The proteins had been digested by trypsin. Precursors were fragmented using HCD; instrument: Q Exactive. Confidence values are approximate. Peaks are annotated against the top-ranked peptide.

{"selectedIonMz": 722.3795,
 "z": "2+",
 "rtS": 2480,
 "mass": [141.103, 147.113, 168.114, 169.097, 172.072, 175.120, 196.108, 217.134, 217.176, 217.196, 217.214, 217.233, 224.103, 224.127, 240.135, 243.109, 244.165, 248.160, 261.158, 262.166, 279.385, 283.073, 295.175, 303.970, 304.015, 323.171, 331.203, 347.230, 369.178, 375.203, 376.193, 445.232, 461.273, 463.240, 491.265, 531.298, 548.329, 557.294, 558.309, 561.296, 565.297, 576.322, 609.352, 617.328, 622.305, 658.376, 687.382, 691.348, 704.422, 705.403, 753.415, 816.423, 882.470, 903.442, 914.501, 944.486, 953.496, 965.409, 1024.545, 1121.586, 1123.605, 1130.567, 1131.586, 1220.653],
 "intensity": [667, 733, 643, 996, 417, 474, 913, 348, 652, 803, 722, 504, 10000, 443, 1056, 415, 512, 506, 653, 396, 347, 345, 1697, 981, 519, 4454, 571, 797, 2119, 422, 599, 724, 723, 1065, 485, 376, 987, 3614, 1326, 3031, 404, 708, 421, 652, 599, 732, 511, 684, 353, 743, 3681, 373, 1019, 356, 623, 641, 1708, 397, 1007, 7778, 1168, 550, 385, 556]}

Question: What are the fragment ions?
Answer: [(147.113, "y1 +K"), (244.165, "y2 +P"), (561.296, "y5 +EST"), (953.496, "y9"), (1024.545, "y10 +A"), (1121.586, "y11 +P"), (169.097, "b2 +PA"), (323.171, "b4 +PG"), (491.265, "b6 +PA"), (141.103, "a2"), (295.175, "a4")]

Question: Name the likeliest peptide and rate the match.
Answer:
- PAPGPAPTPPESTPK [very high]

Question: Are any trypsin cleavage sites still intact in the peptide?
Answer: The peptide contains none.